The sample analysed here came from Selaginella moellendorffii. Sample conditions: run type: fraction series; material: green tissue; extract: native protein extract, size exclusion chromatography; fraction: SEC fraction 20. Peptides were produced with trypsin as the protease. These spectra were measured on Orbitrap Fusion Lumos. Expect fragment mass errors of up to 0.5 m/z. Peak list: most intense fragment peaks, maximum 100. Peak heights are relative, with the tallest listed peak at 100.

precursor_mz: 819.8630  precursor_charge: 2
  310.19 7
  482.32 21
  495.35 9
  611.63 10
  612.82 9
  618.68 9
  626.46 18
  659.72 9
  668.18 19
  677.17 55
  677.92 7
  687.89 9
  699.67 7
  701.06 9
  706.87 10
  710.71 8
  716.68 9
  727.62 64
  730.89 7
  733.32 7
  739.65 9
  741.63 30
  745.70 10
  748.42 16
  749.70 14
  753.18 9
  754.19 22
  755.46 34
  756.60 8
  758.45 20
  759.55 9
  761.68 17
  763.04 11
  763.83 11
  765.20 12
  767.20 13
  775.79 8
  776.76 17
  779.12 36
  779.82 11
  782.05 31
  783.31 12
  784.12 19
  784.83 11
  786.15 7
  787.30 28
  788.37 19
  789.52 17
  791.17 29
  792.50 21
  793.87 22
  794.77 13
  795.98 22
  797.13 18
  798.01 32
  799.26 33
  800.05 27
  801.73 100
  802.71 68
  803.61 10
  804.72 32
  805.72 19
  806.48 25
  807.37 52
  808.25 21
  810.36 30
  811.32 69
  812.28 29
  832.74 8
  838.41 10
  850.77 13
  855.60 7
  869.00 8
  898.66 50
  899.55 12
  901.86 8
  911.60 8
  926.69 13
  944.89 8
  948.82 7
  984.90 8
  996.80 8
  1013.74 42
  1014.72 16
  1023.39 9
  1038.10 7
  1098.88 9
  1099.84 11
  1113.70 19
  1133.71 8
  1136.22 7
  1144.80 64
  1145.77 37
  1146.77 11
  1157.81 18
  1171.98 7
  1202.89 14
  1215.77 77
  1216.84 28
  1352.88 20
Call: NATHAMDSTVEGSYR
Conf.: 0.99
Modified residues: none
Theoretical neutral mass: 1637.7104 Da
Bond coverage: 10 of 14
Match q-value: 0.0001
From protein: Uncharacterized protein (SELMODRAFT_428388, D8T2M9)
Residues: 176-190
Annotated peaks:
m/z 482.32: y4+
m/z 495.35: b5+
m/z 611.63: y5+
m/z 626.46: b6+
m/z 677.17: y12++
m/z 710.71: y6+
m/z 727.62: y13++
m/z 741.63: b7+
m/z 763.04: y14++
m/z 811.32: precursor-H2O++
m/z 898.66: y8+
m/z 899.55: y8+ M+1
m/z 911.60: b9-H2O+
m/z 996.80: y9-NH3+
m/z 1013.74: y9+
m/z 1014.72: y9+ M+1
m/z 1144.80: y10+
m/z 1145.77: y10+ M+1
m/z 1157.81: b11+
m/z 1215.77: y11+
m/z 1216.84: y11+ M+1
m/z 1352.88: y12+